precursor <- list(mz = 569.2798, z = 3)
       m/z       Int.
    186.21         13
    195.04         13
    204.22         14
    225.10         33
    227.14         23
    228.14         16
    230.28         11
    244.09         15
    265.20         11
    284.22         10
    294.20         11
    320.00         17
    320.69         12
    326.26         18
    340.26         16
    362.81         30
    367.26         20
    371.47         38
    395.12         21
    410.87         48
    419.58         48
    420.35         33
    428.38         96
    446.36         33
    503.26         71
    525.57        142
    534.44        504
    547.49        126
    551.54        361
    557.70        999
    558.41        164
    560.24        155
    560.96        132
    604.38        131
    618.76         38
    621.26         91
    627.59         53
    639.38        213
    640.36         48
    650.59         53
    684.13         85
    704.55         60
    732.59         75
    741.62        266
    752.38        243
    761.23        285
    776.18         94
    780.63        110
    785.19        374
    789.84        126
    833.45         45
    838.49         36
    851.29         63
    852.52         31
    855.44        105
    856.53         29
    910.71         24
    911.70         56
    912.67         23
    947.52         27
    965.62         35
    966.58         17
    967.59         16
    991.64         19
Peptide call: HSDIADLVNHTNGQGK
Chance of being right: 99%
Runners-up: nothing close
Modifications: none; Explained intensity: 48%; Bond coverage: 11 of 15; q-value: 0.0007; Taxon: Staphylococcus aureus; Measured neutral mass: 1704.818 Da; Order taken from the database: A5-D6, N12-G15
Peaks accounted for: 534.44 y10²⁺, 785.19 y15²⁺, 551.54 b10²⁺, 741.62 y14²⁺, 752.38 b7, 639.38 b6, 604.38 y6, 780.63 b15²⁺, 855.44 y8, 428.38 y8²⁺, 621.26 b6-H2O, 684.13 y13²⁺, 503.26 y5, 627.59 y12²⁺, 640.36 b6 iso1, 833.45 b8-H2O, 965.62 b9, 225.10 b2, 856.53 y8 iso1, 947.52 b9-H2O, 227.14 b4²⁺, 966.58 b9 iso1

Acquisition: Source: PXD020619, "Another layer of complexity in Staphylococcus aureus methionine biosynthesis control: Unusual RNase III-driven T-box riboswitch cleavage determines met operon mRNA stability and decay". The sample was sourced from Staphylococcus aureus subsp. aureus str. Newman. Sample conditions: strain: Newman; material: cells; medium: chemically defined medium without methionine; treatment: methionine addition after methionine deprivation; dose: 10 mM methionine. Digestion protease: trypsin. Fragment m/z values are accurate only to about 0.5.